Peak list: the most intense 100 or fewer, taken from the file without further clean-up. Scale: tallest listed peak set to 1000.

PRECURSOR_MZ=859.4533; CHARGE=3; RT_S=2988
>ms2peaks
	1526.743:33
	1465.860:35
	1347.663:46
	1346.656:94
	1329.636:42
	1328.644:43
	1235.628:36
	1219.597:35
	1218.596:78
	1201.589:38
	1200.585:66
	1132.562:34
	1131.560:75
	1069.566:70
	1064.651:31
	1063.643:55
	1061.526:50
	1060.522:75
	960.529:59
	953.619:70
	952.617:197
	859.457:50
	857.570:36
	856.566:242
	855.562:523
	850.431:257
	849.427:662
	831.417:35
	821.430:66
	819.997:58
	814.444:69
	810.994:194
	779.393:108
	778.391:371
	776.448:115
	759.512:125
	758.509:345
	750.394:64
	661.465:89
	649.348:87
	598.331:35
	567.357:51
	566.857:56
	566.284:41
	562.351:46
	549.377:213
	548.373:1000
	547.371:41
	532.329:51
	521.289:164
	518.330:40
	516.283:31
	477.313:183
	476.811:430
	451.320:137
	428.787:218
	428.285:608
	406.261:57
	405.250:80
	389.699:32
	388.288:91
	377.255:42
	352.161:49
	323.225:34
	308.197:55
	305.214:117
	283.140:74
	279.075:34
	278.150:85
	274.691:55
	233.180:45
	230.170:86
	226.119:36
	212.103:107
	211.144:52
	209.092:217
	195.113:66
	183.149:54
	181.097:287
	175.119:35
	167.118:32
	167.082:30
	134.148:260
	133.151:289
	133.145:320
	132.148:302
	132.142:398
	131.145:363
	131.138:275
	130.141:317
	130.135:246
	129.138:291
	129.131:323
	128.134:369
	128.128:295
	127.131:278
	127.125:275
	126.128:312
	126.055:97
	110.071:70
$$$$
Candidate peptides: {"[TMTpro]-TDQEAPNASQPT[Phospho]PPPLPK[TMTpro]": "very likely, 90%"}
Modifications: a TMTpro tag on the N-terminus, phosphorylation on T12 and a TMTpro tag on K18 | Chemical formula: C98[13C]14H181N24[15N]4O38P | Calculated mass: 2575.3180 Da | Precursor mass error: +7.8 ppm | Backbone bonds with an ion: 14 of 17 | Protein's organism: Homo sapiens | Measured neutral mass: 2575.338 Da
Peaks accounted for: 451.320 is y1+ | 548.373 is y2+ | 274.691 is y2++ | 758.509 is y4+ | 855.562 is y5+ | 428.285 is y5++ | 952.617 is y6+ | 476.811 is y6++ | 406.261 is b1+ | 521.289 is b2+ | 649.348 is b3+ | 778.391 is b4+ | 849.427 is b5+ | 1060.522 is b7+ | 1131.560 is b8+ | 1218.596 is b9+ | 1346.656 is b10+ | 518.330 is y7-H3PO4++ | 566.857 is y8-H3PO4++ | 750.394 is y11-NH3++ | 831.417 is b5-H2O+ | 1200.585 is b9-H2O+ | 1328.644 is b10-H2O+ | 1526.743 is b12-H3PO4+ | 821.430 is a5+ | 167.118 is int. PP-CO | 183.149 is int. PL-CO | 195.113 is int. PP | 211.144 is int. PL | 212.103 is int. PN | 226.119 is int. QP | 279.075 is int. PT[Phospho] | 283.140 is int. APN | 308.197 is int. PPL | 405.250 is int. PPPL | 305.214 is intact tag | 126.128 is reporter | 127.125 is reporter | 127.131 is reporter | 128.128 is reporter | 128.134 is reporter | 129.131 is reporter | 129.138 is reporter | 130.135 is reporter | 130.141 is reporter | 131.138 is reporter | 131.145 is reporter | 132.142 is reporter | 132.148 is reporter | 133.145 is reporter | 133.151 is reporter | 134.148 is reporter | 428.787 is y5++ 13C | 477.313 is y6++ 13C | 549.377 is y2+ 13C | 567.357 is y8-H3PO4++ 13C | 759.512 is y4+ 13C | 779.393 is b4+ 13C | 850.431 is b5+ 13C | 856.566 is y5+ 13C | 857.570 is y5+ 13C2 | 953.619 is y6+ 13C | 1061.526 is b7+ 13C | 1132.562 is b8+ 13C | 1201.589 is b9-H2O+ 13C | 1219.597 is b9+ 13C | 1329.636 is b10-H2O+ 13C | 1347.663 is b10+ 13C

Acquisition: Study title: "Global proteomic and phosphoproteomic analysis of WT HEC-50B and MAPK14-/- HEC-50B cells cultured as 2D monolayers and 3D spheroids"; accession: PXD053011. Sample from Homo sapiens. Experimental condition: strain: HEC-50B; material: cells; time: 12 days culture; extract: phosphopeptides (Fe-NTA enrichment); mixed conditions: wild type and MAPK14 knockout, 2D monolayer and 3D spheroid; fraction: 4. Cleavage enzyme: trypsin. The spectra come from Orbitrap Exploris 480, and fragmentation was by HCD.